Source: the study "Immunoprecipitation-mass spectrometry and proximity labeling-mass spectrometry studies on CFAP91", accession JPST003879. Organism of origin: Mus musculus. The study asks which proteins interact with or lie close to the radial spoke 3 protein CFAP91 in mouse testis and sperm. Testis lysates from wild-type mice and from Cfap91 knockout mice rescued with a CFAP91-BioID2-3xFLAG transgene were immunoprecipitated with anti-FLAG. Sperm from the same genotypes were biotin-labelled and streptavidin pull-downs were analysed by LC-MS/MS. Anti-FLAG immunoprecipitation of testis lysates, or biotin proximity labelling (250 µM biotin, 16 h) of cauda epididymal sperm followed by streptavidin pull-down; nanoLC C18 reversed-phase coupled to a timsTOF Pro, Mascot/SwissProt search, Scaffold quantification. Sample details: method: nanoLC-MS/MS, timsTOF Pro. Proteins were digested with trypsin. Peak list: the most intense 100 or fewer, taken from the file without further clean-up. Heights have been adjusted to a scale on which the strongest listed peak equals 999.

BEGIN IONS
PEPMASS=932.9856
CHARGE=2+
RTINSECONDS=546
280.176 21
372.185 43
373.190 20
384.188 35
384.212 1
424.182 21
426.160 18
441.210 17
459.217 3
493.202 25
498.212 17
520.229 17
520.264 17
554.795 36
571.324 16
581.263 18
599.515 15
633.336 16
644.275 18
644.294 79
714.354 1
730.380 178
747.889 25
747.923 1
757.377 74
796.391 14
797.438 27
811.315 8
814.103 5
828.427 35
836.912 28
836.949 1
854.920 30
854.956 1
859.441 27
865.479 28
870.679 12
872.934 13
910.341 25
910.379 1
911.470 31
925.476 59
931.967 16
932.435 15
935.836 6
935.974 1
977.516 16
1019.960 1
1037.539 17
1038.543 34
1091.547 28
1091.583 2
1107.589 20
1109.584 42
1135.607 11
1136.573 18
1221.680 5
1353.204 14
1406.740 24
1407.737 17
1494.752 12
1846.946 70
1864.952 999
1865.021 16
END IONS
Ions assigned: b3+ (372.185) | b3+ isotope (373.190) | b4-H2O+ (441.210) | b4+ (459.217) | y12++ (554.795) | y7+ (633.336) | b7+ (644.294) | y8+ (730.380) | b8+ (757.377) | b9+ (828.427) | b19-H2O++ (836.912) | y11+ (1037.539) | y12-NH3+ (1091.547) | y13+ (1221.680) | y16+ (1406.740) | y16+ isotope (1407.737) | prec+ (1864.952)
Peptide: (cam)-TNVSGGAIALGHPLGGSGSR
Conf.: toss-up, 40%
Competing matches: -
Precursor neutral mass: 1863.957 Da